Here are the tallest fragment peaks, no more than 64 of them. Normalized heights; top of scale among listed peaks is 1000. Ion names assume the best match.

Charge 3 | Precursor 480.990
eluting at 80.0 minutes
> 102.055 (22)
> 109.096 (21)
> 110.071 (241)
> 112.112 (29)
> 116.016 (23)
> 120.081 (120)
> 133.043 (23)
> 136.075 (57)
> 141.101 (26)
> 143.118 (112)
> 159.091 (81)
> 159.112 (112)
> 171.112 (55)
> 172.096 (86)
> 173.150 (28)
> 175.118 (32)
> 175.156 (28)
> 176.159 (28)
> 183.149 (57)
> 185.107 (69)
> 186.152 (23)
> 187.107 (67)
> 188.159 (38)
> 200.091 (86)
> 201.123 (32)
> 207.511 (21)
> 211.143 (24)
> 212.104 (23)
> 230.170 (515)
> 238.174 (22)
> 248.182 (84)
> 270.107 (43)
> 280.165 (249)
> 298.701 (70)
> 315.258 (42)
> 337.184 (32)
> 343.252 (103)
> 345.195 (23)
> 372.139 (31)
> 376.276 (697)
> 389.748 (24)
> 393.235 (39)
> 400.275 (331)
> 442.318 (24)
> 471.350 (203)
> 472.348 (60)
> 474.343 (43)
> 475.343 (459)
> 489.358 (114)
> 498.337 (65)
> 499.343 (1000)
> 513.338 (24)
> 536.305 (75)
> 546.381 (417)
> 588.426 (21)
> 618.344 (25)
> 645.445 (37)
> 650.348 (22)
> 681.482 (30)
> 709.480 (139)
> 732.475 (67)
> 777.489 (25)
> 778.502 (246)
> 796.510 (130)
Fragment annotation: 376.276 = y1 +K(+229.16); 475.343 = y2 +V; 238.174 = y2^2; 546.381 = y3 +A; 645.445 = y4 +V; 732.475 = y5 +S; 343.252 = b1 +(+229.16)-I; 400.275 = b2 +G; 499.343 = b3 +V; 709.480 = b5 +PL; 796.510 = b6 +S; 778.502 = b6-H2O; 315.258 = a1; 471.350 = a3; 681.482 = a5; 143.118 = int VA-CO; 159.112 = int SV-CO; 171.112 = int VA; 183.149 = int PL-CO; 187.107 = int SV; 201.123 = int LS; 211.143 = int PL; 230.170 = intact tag
Peptide call: (+229.16)-IGVPLSVAVK(+229.16) - 99%
PTMs: a TMT 6/10/11-plex tag on the N-terminus and a TMT 6/10/11-plex tag on K10
Elemental formula: C62[13C]8H123N13[15N]2O16
Share of listed intensity explained: 69%
Backbone bonds with an ion: 8 of 9
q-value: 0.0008
Observed mass: 1439.948 Da
Order not shown by the fragments: P4-L5

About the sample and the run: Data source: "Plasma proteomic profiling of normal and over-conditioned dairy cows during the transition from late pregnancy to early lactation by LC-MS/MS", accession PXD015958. The sample originates from Bos taurus. Sample conditions: strain: Holstein; material: blood plasma. Protease used: trypsin. MS used: Q Exactive Plus.